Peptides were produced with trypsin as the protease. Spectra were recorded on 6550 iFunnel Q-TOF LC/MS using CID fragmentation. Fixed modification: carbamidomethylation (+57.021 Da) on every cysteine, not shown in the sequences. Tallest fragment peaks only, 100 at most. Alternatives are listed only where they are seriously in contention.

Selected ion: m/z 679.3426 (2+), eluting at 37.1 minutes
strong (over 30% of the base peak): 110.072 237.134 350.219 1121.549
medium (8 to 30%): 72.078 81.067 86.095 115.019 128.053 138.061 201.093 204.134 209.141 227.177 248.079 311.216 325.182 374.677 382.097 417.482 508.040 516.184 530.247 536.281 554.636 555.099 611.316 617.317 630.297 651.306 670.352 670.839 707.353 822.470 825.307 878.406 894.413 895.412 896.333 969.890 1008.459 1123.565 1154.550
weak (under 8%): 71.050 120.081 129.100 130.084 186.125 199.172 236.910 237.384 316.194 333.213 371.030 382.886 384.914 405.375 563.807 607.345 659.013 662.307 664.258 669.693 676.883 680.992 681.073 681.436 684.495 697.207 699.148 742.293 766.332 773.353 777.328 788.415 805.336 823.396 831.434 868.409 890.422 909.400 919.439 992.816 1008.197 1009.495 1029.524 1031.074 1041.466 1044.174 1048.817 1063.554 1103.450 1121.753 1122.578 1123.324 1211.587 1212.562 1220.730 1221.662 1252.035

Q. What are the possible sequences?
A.
* HVIGEDDQFIGK: high

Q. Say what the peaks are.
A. 72.078 = imm(V), 86.095 = imm(L/I), 110.072 = imm(H), 120.081 = imm(F), 129.100 = y1-18, 130.084 = y1-17, 186.125 = y2-18, 204.134 = y2, 209.141 = a2, 237.134 = b2, 350.219 = b3, 536.281 = b5, 651.306 = b6, 670.839 = prec-17^2, 766.332 = b7, 1008.459 = y9, 1041.466 = b9, 1121.549 = y10, 1154.550 = b10, 1211.587 = b11

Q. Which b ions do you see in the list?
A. b2, b3, b5, b6, b7, b9, b10 and b11.

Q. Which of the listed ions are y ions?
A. y2, y9 and y10.